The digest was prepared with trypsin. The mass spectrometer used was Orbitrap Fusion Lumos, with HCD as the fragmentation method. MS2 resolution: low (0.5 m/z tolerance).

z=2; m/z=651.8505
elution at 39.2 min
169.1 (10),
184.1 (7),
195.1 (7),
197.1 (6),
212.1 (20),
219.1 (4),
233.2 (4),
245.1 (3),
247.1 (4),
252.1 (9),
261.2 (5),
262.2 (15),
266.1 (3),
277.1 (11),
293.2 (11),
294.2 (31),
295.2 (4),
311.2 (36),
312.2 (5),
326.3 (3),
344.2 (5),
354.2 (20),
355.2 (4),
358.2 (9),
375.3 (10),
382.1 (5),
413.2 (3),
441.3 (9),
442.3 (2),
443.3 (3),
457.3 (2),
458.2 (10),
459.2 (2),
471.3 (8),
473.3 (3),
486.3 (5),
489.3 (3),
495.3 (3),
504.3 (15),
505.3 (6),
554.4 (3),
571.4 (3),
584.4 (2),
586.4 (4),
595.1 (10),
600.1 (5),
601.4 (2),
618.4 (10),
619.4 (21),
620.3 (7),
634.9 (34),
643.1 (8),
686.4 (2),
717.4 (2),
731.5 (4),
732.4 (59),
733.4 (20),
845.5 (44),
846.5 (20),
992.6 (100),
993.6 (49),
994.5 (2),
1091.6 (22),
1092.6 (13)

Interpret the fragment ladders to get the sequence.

In neutral form, the 2+ precursor at m/z 651.8505 has a mass of 1301.686 Da.

Take water plus a proton (19.018) as the start and read the y series from the C-terminus:
y2 262.2: +243.2 = a gap consistent with D + K/Q, or E + N, or G + W, or R + S
y3 375.3: +113.1 = L/I
y4 504.3: +129.0 = E
y5 619.4: +115.1 = D
y6 732.4: +113.0 = L/I
y7 845.5: +113.1 = L/I
y8 992.6: +147.1 = F
y9 1091.6: +99.0 = V
Subtract the last y ion from the whole peptide (MH+): 211.1 = a gap consistent with N + P

In the b series, reading runs from the N-terminus and begins at a proton (1.007):
b2 212.1: +211.1 = a gap consistent with N + P
b3 311.2: +99.1 = V
b4 458.2: +147.0 = F
b5 571.4: +113.2 = L/I

These steps get as far as (211.1 Da)VFLLDEL(243.2 Da), leaving the gaps open. L is written for L/I.

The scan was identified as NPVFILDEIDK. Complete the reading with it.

211.1 = NP (calculated 211.096)
243.2 = DK (calculated 243.122)
Its calculated mass is 1301.687 Da, and the precursor gives 1301.686.

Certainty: 0.99
Peak identities: 184.1 [a2], 195.1 [b2-NH3], 212.1 [b2], 245.1 [y2-NH3], 262.2 [y2], 293.2 [b3-H2O], 294.2 [b3-NH3], 311.2 [b3], 358.2 [y3-NH3], 375.3 [y3], 441.3 [b4-NH3], 442.3 [b4-NH3 M+1], 458.2 [b4], 459.2 [b4 M+1], 486.3 [y4-H2O], 504.3 [y4], 505.3 [y4 M+1], 554.4 [b5-NH3], 571.4 [b5], 595.1 [y10++], 601.4 [y5-H2O], 619.4 [y5], 620.3 [y5 M+1], 732.4 [y6], 733.4 [y6 M+1], 845.5 [y7], 846.5 [y7 M+1], 992.6 [y8], 993.6 [y8 M+1], 1091.6 [y9], 1092.6 [y9 M+1]